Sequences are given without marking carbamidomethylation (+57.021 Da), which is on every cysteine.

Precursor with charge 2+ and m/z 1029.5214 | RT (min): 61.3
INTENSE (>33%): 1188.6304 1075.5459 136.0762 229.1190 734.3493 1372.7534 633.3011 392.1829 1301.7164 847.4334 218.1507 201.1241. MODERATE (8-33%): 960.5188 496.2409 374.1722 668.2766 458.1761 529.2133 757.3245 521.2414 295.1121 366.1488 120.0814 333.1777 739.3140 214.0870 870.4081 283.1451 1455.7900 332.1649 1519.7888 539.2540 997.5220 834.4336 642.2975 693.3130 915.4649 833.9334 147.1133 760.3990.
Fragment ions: y(1) = 147.1133; y(2) = 218.1507; y(3) = 333.1777; y(4) = 496.2409; y(5) = 633.3011; y(6) = 734.3493; y(7) = 847.4334; y(8) = 960.5188; y(9) = 1075.5459; y(10) = 1188.6304; y(11) = 1301.7164; y(12) = 1372.7534; y(13) = 1519.7888; y(13)²⁺ = 760.3990; y(14)²⁺ = 833.9334; y(15)²⁺ = 915.4649; b(2) = 229.1190; b(3) = 392.1829; b(4) = 539.2540; b(6) = 757.3245; b(7) = 870.4081; y(13)-CH4SO = 1455.7900; b(3)-H2O = 374.1722; b(4)-H2O = 521.2414; b(5)-H2O = 668.2766; b(6)-H2O = 739.3140; a(2) = 201.1241; parent-CH4SO²⁺ = 997.5220; internal-FM[Oxidation] = 295.1121; internal-M[Oxidation]AI = 332.1649; internal-FM[Oxidation]A = 366.1488; internal-YFM[Oxidation] = 458.1761; internal-YFM[Oxidation]A = 529.2133; Imm-F = 120.0814; Imm-Y = 136.0762; y(14)²⁺ iso1 = 834.4336
What it could be:
* EVYFM[Oxidation]AIIDILTHYDAK (prob. 99%)
Molecular formula: C96H144N20O28S
Monoisotopic mass: 2057.0180 Da
Intensity explained: 95%
Bond coverage: 15 of 16
Taxon: Homo sapiens

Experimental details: Organism(s): Homo sapiens. Enzymatic digestion was performed using trypsin. MS2 fragmentation method: HCD.